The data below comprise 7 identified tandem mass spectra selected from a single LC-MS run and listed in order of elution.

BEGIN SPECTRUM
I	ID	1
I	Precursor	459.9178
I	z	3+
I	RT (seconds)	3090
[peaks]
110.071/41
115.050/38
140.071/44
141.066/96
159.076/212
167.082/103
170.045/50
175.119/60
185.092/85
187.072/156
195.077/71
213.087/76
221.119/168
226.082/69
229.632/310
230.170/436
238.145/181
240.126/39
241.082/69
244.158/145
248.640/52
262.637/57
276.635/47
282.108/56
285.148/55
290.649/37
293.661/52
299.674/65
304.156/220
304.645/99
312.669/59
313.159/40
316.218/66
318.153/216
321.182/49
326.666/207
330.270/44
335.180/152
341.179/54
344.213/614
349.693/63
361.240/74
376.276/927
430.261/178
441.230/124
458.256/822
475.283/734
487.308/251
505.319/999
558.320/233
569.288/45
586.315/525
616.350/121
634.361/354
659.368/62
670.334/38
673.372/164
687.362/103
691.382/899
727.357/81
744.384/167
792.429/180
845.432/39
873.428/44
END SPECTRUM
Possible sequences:
#1 (+229.16)-NNQTGEEK(+229.16), 99%
Modifications: a TMT 6/10/11-plex tag on the N-terminus and a TMT 6/10/11-plex tag on K8 | Theoretical neutral mass: 1376.7302 Da | Explained intensity: 68% | Bond coverage: 7 of 7 | Neutral mass: 1376.732 Da
Fragment assignments: y1 at 376.276; y2 at 505.319; y3 at 634.361; y4 at 691.382; y5 at 792.429; b1 at 344.213; b2 at 458.256; b3 at 586.315; b4 at 687.362; b5 at 744.384; b6 at 873.428; y2-H2O at 487.308; y2-H2O^2 at 244.158; y3-H2O at 616.350; y4-H2O at 673.372; b2-NH3 at 441.230; b3-NH3 at 569.288; b4-NH3 at 670.334; b5-NH3 at 727.357; a1 at 316.218; a2 at 430.261; a3 at 558.320; a4 at 659.368; a6 at 845.432; TG-H2O internal at 141.066; TG internal at 159.076; GE internal at 187.072; intact tag at 230.170

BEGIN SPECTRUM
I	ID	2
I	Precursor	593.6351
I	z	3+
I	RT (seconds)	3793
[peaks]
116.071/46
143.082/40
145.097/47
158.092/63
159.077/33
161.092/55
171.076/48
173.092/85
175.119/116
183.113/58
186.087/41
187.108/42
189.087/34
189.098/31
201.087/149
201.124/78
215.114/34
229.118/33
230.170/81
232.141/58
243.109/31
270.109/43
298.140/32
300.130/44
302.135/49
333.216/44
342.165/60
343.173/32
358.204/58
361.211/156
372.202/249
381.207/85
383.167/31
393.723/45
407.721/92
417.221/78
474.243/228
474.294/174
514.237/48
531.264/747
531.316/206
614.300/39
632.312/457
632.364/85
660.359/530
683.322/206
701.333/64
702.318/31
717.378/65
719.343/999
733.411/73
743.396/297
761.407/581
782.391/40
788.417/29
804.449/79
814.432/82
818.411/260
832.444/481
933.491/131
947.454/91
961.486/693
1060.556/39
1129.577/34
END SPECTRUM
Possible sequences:
#1 (+229.16)-MLGETAEVSTGGGQGR, 99%
Modifications: a TMT 6/10/11-plex tag on the N-terminus | Theoretical neutral mass: 1777.8832 Da | Explained intensity: 87% | Bond coverage: 14 of 15 | Neutral mass: 1777.883 Da
Fragment assignments: y1 at 175.119; y2 at 232.141; y4 at 417.221; y5 at 474.243; y6 at 531.264; y7 at 632.312; y8 at 719.343; y9 at 818.411; y10 at 947.454; b1 at 361.211; b2 at 474.294; b3 at 531.316; b4 at 660.359; b5 at 761.407; b6 at 832.444; b7 at 961.486; b8 at 1060.556; y1-NH3 at 158.092; y2-NH3 at 215.114; y3-NH3 at 343.173; y6-NH3 at 514.237; y7-H2O at 614.300; y8-H2O at 701.333; y8-NH3 at 702.318; b5-H2O at 743.396; b6-H2O at 814.432; b9-H2O at 1129.577; a1 at 333.216; a4 at 632.364; a5 at 733.411; a6 at 804.449; a7 at 933.491; TA-CO internal at 145.097; TG internal at 159.077; ST-CO internal at 161.092; ST-H2O internal at 171.076; TA internal at 173.092; GQ internal at 186.087; VS internal at 187.108; ST internal at 189.087; AE internal at 201.087; EV-CO internal at 201.124; EV internal at 229.118; GGQ internal at 243.109; GGGQ internal at 300.130; ETA internal at 302.135; intact tag at 230.170

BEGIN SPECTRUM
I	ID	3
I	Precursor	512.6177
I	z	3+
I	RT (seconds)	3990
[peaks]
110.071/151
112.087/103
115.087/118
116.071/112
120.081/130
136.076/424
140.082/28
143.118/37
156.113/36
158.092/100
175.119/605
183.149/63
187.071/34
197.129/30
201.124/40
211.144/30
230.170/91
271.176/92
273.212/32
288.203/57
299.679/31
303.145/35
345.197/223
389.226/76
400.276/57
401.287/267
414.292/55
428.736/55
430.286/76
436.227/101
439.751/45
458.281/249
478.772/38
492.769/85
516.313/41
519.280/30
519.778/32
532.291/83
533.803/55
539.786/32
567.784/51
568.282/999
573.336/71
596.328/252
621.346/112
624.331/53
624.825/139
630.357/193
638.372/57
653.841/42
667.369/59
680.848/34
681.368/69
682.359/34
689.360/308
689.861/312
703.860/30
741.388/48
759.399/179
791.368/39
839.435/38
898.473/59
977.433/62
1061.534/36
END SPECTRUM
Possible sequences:
#1 (+229.16)-DLYREGGDILR, 99%
Modifications: a TMT 6/10/11-plex tag on the N-terminus | Theoretical neutral mass: 1534.8306 Da | Explained intensity: 64% | Bond coverage: 10 of 10 | Neutral mass: 1534.831 Da
Fragment assignments: y1 at 175.119; y2 at 288.203; y3 at 401.287; y4 at 516.313; y5 at 573.336; y6 at 630.357; y7 at 759.399; y9^2 at 539.786; y10^2 at 596.328; b1 at 345.197; b2 at 458.281; b3 at 621.346; b4^2 at 389.226; b8^2 at 568.282; b9^2 at 624.825; b10^2 at 681.368; y1-NH3 at 158.092; y2-NH3 at 271.176; y7-H2O at 741.388; y8-NH3 at 898.473; y9-NH3 at 1061.534; a2 at 430.286; EG internal at 187.071; immonium R-NH3 at 112.087; immonium Y at 136.076; intact tag at 230.170

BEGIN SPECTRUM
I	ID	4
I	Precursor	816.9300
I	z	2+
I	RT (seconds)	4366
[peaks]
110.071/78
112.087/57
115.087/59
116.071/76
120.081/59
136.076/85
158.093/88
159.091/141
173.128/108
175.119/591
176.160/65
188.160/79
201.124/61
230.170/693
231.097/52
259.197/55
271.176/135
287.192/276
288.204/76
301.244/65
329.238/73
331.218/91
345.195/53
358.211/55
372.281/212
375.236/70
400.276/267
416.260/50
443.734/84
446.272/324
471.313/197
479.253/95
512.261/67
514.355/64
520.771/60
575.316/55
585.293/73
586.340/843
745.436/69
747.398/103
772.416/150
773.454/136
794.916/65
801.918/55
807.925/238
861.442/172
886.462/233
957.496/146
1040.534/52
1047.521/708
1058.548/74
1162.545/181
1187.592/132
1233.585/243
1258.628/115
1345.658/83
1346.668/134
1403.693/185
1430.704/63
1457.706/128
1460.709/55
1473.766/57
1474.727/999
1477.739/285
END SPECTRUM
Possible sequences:
#1 (+229.16)-GLADWNATEASIR, 99%
Modifications: a TMT 6/10/11-plex tag on the N-terminus | Theoretical neutral mass: 1631.8470 Da | Explained intensity: 68% | Bond coverage: 12 of 12 | Neutral mass: 1631.845 Da
Fragment assignments: y1 at 175.119; y2 at 288.204; y3 at 375.236; y4 at 446.272; y5 at 575.316; y7 at 747.398; y8 at 861.442; y9 at 1047.521; y10 at 1162.545; y11 at 1233.585; y12 at 1346.668; b1 at 287.192; b2 at 400.276; b3 at 471.313; b4 at 586.340; b5 at 772.416; b6 at 886.462; b7 at 957.496; b8 at 1058.548; b9 at 1187.592; b10 at 1258.628; b11 at 1345.658; y1-NH3 at 158.093; y2-NH3 at 271.176; y3-NH3 at 358.211; b8-H2O at 1040.534; a1 at 259.197; a2 at 372.281; p-H2O^2 at 807.925; SI-CO internal at 173.128; SI internal at 201.124; TE internal at 231.097; immonium R-NH3 at 112.087; immonium W at 159.091; intact tag at 230.170

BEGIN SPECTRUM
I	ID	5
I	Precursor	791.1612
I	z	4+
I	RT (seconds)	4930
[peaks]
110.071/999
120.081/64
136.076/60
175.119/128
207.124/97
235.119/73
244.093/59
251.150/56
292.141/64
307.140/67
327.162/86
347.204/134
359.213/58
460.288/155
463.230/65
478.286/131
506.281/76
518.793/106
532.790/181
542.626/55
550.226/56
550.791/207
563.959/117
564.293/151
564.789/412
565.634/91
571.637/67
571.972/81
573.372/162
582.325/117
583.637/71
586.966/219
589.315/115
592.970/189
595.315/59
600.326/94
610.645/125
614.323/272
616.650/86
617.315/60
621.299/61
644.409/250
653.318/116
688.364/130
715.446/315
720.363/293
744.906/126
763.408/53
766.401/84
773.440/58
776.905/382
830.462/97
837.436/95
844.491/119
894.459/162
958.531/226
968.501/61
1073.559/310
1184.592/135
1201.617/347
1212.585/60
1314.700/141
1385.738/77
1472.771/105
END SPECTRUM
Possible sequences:
#1 (+229.16)-EFM(+15.99)LAGPHVPDLHSAIQDNEAALLATR, 99%
Modifications: a TMT 6/10/11-plex tag on the N-terminus and oxidation on M3 | Theoretical neutral mass: 3160.6178 Da | Explained intensity: 76% | Bond coverage: 23 of 26 | Neutral mass: 3160.616 Da
Fragment assignments: y1 at 175.119; y3 at 347.204; y4 at 460.288; y5 at 573.372; y6 at 644.409; y7 at 715.446; y8 at 844.491; y9 at 958.531; y10 at 1073.559; y11 at 1201.617; y12 at 1314.700; y13 at 1385.738; y14 at 1472.771; b1 at 359.213; b2 at 506.281; b3 at 653.318; b4 at 766.401; b5 at 837.436; b6 at 894.459; b8^2 at 564.789; b9^2 at 614.323; b11^2 at 720.363; b12^2 at 776.905; b13^3 at 563.959; b14^3 at 592.970; b15^3 at 616.650; y11-NH3 at 1184.592; b3-CH4SO at 589.315; b5-CH4SO at 773.440; b6-CH4SO at 830.462; a2 at 478.286; PH-CO internal at 207.124; PH internal at 235.119; QD internal at 244.093; LH internal at 251.150; GPH internal at 292.141; PDLH internal at 463.230; PDLHSA internal at 621.299; immonium H at 110.071; immonium F at 120.081; b13^3 isotope at 564.293

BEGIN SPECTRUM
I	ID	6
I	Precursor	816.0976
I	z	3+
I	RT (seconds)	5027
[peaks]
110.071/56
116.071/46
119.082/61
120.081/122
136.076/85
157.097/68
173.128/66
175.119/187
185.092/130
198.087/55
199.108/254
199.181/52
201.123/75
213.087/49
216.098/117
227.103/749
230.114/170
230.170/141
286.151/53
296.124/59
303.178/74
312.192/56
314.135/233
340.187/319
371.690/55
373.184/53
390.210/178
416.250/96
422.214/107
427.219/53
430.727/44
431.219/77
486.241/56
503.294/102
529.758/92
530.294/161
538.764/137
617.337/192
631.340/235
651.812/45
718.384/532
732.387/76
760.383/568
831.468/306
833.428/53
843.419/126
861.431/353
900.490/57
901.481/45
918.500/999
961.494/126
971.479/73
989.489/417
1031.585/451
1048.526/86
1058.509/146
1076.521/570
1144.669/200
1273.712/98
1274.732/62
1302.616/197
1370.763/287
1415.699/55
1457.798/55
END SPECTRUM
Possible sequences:
#1 (+229.16)-WNTETQSPELLSLTNLSQR, 99%
Modifications: a TMT 6/10/11-plex tag on the N-terminus | Theoretical neutral mass: 2445.2703 Da | Explained intensity: 90% | Bond coverage: 18 of 18 | Neutral mass: 2445.271 Da
Fragment assignments: y1 at 175.119; y2 at 303.178; y3 at 390.210; y4 at 503.294; y5 at 617.337; y6 at 718.384; y7 at 831.468; y8 at 918.500; y9 at 1031.585; y10 at 1144.669; y11 at 1273.712; y12 at 1370.763; y13 at 1457.798; b1 at 416.250; b2 at 530.294; b3 at 631.340; b4 at 760.383; b5 at 861.431; b6 at 989.489; b7 at 1076.521; b9 at 1302.616; b10 at 1415.699; y2-NH3 at 286.151; y3-NH3 at 373.184; y8-H2O at 900.490; y8-NH3 at 901.481; b5-H2O at 843.419; b6-H2O at 971.479; b7-H2O at 1058.509; a4 at 732.387; a5 at 833.428; a6 at 961.494; a7 at 1048.526; SP-CO internal at 157.097; LS-CO internal at 173.128; SP internal at 185.092; NT-H2O internal at 198.087; PE-CO internal at 199.108; LS internal at 201.123; NT internal at 216.098; PE internal at 227.103; TQ internal at 230.114; SPE-H2O internal at 296.124; SPE internal at 314.135; PEL internal at 340.187; SPEL internal at 427.219; intact tag at 230.170; y11 isotope at 1274.732

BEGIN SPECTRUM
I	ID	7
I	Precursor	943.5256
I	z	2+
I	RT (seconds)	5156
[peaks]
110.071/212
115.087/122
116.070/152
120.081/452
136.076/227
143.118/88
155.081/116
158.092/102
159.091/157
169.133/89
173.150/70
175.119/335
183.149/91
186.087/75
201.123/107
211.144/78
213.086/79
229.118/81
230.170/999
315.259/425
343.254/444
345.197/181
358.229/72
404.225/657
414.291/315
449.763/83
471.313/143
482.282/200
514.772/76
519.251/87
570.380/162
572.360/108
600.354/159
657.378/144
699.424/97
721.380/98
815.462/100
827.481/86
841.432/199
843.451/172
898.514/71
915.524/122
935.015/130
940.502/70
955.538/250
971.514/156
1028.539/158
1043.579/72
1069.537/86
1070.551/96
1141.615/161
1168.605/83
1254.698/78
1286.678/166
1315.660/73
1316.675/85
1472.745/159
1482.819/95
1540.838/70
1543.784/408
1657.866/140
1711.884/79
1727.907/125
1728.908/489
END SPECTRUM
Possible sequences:
#1 (+229.16)-IAGEGWQGLLLDQTR, 90%
Modifications: a TMT 6/10/11-plex tag on the N-terminus | Theoretical neutral mass: 1885.0261 Da | Explained intensity: 57% | Bond coverage: 13 of 14 | Neutral mass: 1885.037 Da
Fragment assignments: y1 at 175.119; y3 at 404.225; y4 at 519.251; y8 at 915.524; y9 at 1043.579; y11 at 1286.678; y13 at 1472.745; y14 at 1543.784; b1 at 343.254; b2 at 414.291; b3 at 471.313; b4 at 600.354; b5 at 657.378; b6 at 843.451; b7 at 971.514; b8 at 1028.539; b9 at 1141.615; b10 at 1254.698; b12 at 1482.819; y1-NH3 at 158.092; a1 at 315.259; a4 at 572.360; a6 at 815.462; p-NH3^2 at 935.015; QG internal at 186.087; LD-CO internal at 201.123; LD internal at 229.118; immonium W at 159.091; intact tag at 230.170

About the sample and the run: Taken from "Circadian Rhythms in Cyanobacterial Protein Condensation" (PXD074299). Sample origin: Synechococcus elongatus PCC 7942 = FACHB-805. The study asks how the circadian clock controls glycogen metabolism in the cyanobacterium Synechococcus elongatus PCC 7942, focusing on rhythmic condensation of glycogen synthase GlgA. Cells collected at dawn and dusk were separated into insoluble pellet and soluble supernatant fractions, and their proteomes were compared by TMT-labelled quantitative proteomics. Recorded for this sample: strain: PCC 7942; time: dawn; extract: insoluble pellet fraction. Protease used: trypsin. MS instrument: Orbitrap Fusion Lumos | fragmentation: HCD.